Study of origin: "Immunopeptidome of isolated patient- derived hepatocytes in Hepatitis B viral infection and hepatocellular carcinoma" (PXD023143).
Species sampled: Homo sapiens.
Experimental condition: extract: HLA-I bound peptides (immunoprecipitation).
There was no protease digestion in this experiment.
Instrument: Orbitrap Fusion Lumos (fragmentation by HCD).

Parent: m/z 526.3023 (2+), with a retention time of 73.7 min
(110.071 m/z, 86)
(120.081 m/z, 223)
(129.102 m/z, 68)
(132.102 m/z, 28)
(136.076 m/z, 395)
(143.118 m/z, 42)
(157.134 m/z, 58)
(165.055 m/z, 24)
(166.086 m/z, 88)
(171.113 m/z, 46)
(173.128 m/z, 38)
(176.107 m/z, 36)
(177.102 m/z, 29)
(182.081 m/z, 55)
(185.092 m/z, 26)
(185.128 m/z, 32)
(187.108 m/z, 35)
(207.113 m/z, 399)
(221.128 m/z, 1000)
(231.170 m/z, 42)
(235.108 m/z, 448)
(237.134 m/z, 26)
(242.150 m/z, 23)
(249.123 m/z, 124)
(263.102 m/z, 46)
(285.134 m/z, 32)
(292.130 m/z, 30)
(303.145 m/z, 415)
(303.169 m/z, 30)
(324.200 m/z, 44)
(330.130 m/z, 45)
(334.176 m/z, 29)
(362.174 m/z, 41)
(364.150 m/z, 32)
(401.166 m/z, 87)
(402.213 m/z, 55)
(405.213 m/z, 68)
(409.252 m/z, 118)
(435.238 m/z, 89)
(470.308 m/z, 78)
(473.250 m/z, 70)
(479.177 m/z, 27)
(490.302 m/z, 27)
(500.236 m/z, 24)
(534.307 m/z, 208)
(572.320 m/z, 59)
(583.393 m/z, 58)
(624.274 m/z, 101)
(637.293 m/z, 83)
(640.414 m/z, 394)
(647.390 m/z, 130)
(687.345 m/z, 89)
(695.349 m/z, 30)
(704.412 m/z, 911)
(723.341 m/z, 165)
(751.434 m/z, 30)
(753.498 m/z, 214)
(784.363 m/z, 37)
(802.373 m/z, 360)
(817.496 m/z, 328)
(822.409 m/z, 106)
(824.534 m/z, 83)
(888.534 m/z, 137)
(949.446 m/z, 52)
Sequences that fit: {"YAIGLVM(+15.99)RL": "confident, 99%"}
Mods: oxidation on M7; Theoretical neutral mass: 1050.5896 Da; Share of listed intensity explained: 50%; Backbone bonds with an ion: 7 of 8; Protein match: Very-long-chain (3R)-3-hydroxyacyl-CoA dehydratase 4 (HACD4, Q5VWC8); Species: Homo sapiens; Precursor neutral mass: 1050.590 Da; Residues whose order the peaks leave open: M7-R8
Marked peaks:
mz,ion
132.10,y1
136.08,imm. Y
207.11,a2
235.11,b2
242.15,internal AIG
324.20,y5++
405.21,b4
409.25,y7++
435.24,y3
470.31,y4-CH4SO
534.31,y4
583.39,y5-CH4SO
640.41,y6-CH4SO
647.39,y5
704.41,y6
753.50,y7-CH4SO
817.50,y7
824.53,y8-CH4SO
888.53,y8
Apparently also in the isolation window: TFDDVAVHF [z=2] - y1 166.09, b2 249.12, y2 303.15, b3 364.15, y3 402.21, y4 473.25, b4 479.18, y5 572.32, y6 687.35, y7 802.37, y8 949.45